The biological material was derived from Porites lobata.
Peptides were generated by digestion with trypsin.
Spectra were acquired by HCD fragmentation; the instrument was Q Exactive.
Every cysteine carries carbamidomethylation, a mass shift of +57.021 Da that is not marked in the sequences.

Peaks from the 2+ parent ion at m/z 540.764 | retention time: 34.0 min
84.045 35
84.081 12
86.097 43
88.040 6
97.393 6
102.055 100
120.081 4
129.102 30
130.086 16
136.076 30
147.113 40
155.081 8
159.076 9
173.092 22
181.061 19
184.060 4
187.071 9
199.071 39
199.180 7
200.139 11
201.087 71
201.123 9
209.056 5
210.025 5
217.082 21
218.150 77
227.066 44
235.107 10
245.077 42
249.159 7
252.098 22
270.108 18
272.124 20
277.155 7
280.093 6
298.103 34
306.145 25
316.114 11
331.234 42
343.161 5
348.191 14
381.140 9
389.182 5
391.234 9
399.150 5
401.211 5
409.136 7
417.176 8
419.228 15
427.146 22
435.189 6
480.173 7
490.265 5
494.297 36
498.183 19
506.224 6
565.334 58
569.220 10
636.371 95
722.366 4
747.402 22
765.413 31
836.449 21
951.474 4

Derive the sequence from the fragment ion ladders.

The precursor has m/z 540.764 and charge 2+, which gives a neutral mass of 1079.513 Da.

The y series is read from the C-terminus and starts from water plus a proton (19.018):
y1 147.113: +128.095 = K
y2 218.150: +71.037 = A
y3 331.234: +113.084 = L/I
y4 494.297: +163.063 = Y
y5 565.334: +71.037 = A
y6 636.371: +71.037 = A
y7 765.413: +129.042 = E
y8 836.449: +71.036 = A
y9 951.474: +115.025 = D
MH+ exceeds the last y ion by 129.05, corresponding to E

b series, reading in from the N-terminus, initial value a proton (1.007):
b2 245.077: +244.070 = possibly D + E, or M(+15.99) + P (order not shown)
b3 316.114: +71.037 = A

The peptide assignment is EDAEAAYIAK, for which the calculated mass is 1079.514 Da. The mass differences alone cannot distinguish L from I.

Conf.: 99%
Fragment annotation: 84.045 Imm-E-H2O; 84.081 Imm-K-NH3; 86.097 Imm-L/I; 88.040 Imm-D; 102.055 a(1); 129.102 y(1)-H2O; 130.086 y(1)-NH3; 136.076 Imm-Y; 147.113 y(1); 159.076 int. DA-CO; 173.092 int. AE-CO; 187.071 int. DA; 200.139 y(2)-H2O; 201.087 int. AE; 201.123 y(2)-NH3; 217.082 a(2); 218.150 y(2); 227.066 b(2)-H2O; 235.107 int. AY; 245.077 b(2); 249.159 int. YI-CO; 272.124 int. AEA; 277.155 int. YI; 298.103 b(3)-H2O; 306.145 int. AAY; 316.114 b(3); 331.234 y(3); 343.161 int. AEAA; 348.191 int. AYI; 419.228 int. AAYI; 427.146 b(4)-H2O; 435.189 int. EAAY; 494.297 y(4); 498.183 b(5)-H2O; 565.334 y(5); 569.220 b(6)-H2O; 636.371 y(6); 747.402 y(7)-H2O; 765.413 y(7); 836.449 y(8); 951.474 y(9)